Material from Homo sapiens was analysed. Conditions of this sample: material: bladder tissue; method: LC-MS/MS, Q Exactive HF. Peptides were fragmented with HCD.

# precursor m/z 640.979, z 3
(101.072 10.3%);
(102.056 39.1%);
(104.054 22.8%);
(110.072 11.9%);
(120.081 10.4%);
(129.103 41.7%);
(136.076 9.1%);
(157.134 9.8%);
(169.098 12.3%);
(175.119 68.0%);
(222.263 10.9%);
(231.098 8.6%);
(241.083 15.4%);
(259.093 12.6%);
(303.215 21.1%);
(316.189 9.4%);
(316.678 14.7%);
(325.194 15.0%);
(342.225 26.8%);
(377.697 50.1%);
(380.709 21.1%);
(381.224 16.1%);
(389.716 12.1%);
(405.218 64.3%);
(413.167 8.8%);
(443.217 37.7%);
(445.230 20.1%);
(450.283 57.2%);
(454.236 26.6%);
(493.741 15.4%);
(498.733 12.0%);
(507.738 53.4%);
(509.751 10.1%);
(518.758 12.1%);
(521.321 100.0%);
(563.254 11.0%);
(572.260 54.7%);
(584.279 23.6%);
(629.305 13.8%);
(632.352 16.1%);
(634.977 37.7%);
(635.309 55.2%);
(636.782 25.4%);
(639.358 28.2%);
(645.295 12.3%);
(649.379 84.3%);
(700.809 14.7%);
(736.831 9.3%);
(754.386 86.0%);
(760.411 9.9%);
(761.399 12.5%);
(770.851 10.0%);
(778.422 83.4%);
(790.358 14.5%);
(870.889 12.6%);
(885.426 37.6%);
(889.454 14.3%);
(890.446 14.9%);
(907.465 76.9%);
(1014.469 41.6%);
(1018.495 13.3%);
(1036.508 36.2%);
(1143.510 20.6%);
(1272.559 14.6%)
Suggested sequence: GKRPAEDMEEEQAFKR
Est. probability: 99%
Formula: C80H129N25O28S
Monoisotopic mass: 1919.9160 Da
Explained intensity: 86%
Backbone bonds with an ion: 11 of 15
Organism: Homo sapiens
Observed mass: 1919.915 Da
Assigned peaks:
- 521.321: y4
- 754.386: b7
- 649.379: y5
- 778.422: y6
- 907.465: y7
- 175.119: y1
- 450.283: y3
- 635.309: p-NH3 3+
- 572.260: b10 2+
- 507.738: b9 2+
- 377.697: b7 2+
- 1014.469: b9
- 102.056: immonium E
- 634.977: p-H2O 3+
- 443.217: b8 2+
- 885.426: b8
- 1036.508: y8
- 639.358: b6
- 342.225: b3
- 454.236: y7 2+
- 636.782: b11 2+
- 584.279: y9 2+
- 104.054: immonium M
- 303.215: y2
- 380.709: y6-H2O 2+
- 1143.510: b10
- 445.230: y7-H2O 2+
- 632.352: y5-NH3
- 241.083: internal EE-H2O
- 325.194: y5 2+
- 890.446: y7-NH3
- 700.809: b12 2+
- 316.678: y5-NH3 2+
- 1272.559: b11
- 790.358: y13 2+
- 889.454: y7-H2O
- 1018.495: y8-H2O
- 259.093: internal EE
- 761.399: y6-NH3
- 169.098: b2-NH3
- 389.716: y6 2+
- 518.758: y8 2+
- 498.733: b9-H2O 2+
- 563.254: b10-H2O 2+
- 120.081: immonium F
- 101.072: immonium Q
- 509.751: y8-H2O 2+
- 760.411: y6-H2O
- 413.167: internal PAED
- 231.098: internal EE-CO